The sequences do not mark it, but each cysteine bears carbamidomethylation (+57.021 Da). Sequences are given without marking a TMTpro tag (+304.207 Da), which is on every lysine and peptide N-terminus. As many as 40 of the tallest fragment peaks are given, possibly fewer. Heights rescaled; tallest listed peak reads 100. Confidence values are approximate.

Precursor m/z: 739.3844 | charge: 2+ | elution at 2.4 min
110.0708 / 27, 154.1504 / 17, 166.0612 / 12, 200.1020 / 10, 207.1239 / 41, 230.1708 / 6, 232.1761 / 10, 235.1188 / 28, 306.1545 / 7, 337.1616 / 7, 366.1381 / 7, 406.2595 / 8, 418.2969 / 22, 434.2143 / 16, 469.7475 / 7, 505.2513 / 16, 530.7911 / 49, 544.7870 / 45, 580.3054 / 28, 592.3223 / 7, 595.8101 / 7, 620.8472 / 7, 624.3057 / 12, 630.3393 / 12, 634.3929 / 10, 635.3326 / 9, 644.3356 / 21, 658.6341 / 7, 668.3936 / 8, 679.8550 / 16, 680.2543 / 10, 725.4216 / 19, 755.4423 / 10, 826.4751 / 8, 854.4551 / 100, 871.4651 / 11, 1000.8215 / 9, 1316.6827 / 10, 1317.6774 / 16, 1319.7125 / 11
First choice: LYSGEPHAQAT
Reliability: near certain, 99%
Alternatives: none
Modifications: only the fixed ones | Monoisotopic mass: 1476.7533 Da | Precursor mass error: +0.6 ppm | Source protein: NAC-alpha domain-containing protein 1 (NACAD, O15069) | Protein positions: 404-414 | Taxon: Homo sapiens | Observed mass: 1476.754 Da | Order taken from the database: Y2-S3, P6-H7
Fragment annotation:
110.0708 / 27 = imm H, 154.1504 / 17 = unassigned, 166.0612 / 12 = unassigned, 200.1020 / 10 = int AQ, 207.1239 / 41 = int PH-CO, 230.1708 / 6 = unassigned, 232.1761 / 10 = unassigned, 235.1188 / 28 = int PH, 306.1545 / 7 = int PHA, 337.1616 / 7 = int HAQ, 366.1381 / 7 = unassigned, 406.2595 / 8 = unassigned, 418.2969 / 22 = b1, 434.2143 / 16 = int PHAQ, 469.7475 / 7 = unassigned, 505.2513 / 16 = int PHAQA, 530.7911 / 49 = unassigned, 544.7870 / 45 = b7(2+), 580.3054 / 28 = b8(2+), 592.3223 / 7 = unassigned, 595.8101 / 7 = unassigned, 620.8472 / 7 = unassigned, 624.3057 / 12 = y6, 630.3393 / 12 = unassigned, 634.3929 / 10 = unassigned, 635.3326 / 9 = b9-H2O(2+), 644.3356 / 21 = b9(2+), 658.6341 / 7 = unassigned, 668.3936 / 8 = b3, 679.8550 / 16 = b10(2+), 680.2543 / 10 = unassigned, 725.4216 / 19 = b4, 755.4423 / 10 = unassigned, 826.4751 / 8 = unassigned, 854.4551 / 100 = b5, 871.4651 / 11 = unassigned, 1000.8215 / 9 = unassigned, 1316.6827 / 10 = unassigned, 1317.6774 / 16 = unassigned, 1319.7125 / 11 = unassigned

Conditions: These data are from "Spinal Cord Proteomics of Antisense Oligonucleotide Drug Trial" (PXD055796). Derived from Homo sapiens. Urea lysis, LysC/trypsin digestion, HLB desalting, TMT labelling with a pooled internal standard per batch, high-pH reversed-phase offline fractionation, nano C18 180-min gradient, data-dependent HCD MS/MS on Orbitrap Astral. Recorded for this sample: run type: fraction series; material: spinal cord tissue; extract: high-pH reversed-phase peptide fraction; fraction: 62. Digested with trypsin. Instrument used: Orbitrap Astral. Fragmentation used: HCD.